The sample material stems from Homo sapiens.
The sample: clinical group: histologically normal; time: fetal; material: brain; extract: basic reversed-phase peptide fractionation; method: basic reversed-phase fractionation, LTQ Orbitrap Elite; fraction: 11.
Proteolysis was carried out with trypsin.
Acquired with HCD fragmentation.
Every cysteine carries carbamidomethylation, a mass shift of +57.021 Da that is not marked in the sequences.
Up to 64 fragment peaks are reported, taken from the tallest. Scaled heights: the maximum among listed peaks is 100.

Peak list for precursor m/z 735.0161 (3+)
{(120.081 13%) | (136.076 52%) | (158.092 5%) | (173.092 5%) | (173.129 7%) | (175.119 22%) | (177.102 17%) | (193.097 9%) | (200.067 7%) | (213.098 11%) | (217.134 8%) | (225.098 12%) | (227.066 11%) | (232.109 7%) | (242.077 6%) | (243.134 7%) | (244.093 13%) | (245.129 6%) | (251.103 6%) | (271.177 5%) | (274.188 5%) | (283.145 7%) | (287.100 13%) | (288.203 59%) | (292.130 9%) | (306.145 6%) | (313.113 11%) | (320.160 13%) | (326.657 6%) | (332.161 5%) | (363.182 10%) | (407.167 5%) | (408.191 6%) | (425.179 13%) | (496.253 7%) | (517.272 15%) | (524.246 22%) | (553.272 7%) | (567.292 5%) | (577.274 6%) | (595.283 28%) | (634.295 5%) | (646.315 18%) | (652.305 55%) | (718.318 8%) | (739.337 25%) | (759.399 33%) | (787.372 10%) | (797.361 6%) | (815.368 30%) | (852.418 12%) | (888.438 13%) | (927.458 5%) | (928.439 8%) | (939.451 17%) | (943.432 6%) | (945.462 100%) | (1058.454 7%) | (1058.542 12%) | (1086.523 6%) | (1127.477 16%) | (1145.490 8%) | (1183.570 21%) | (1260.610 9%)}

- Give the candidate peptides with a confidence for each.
  HSAEVAGYQDSIGQ(deam)LENDLR [99%]

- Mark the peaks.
  945.462 = y8, 288.203 = y2, 652.305 = b7, 136.076 = Imm-Y, 759.399 = y6, 815.368 = b8, 595.283 = b6, 524.246 = b5, 175.119 = y1, 646.315 = y5, 1127.477 = b11-H2O, 517.272 = y4, 244.093 = internal-QD, 425.179 = b4, 888.438 = y7, 1058.542 = y9, 225.098 = b2, 787.372 = a8, 292.130 = internal-YQ, 1260.610 = y11, 1145.490 = b11, 928.439 = y8-NH3, 496.253 = a5, 243.134 = internal-Q(deam)L, 1058.454 = b10, 943.432 = b9, 408.191 = b8++, 797.361 = b8-H2O, 577.274 = b6-H2O, 326.657 = b7++, 567.292 = a6, 927.458 = y8-H2O, 407.167 = b4-H2O, 634.295 = b7-H2O, 271.177 = y2-NH3, 158.092 = y1-NH3

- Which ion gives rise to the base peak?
  Peak m/z 945.462 -> y8: the last 8 residues (GQLENDLR), charge 1+.

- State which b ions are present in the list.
  b2, b4, b5, b6, b7, b8, b9, b10 and b11.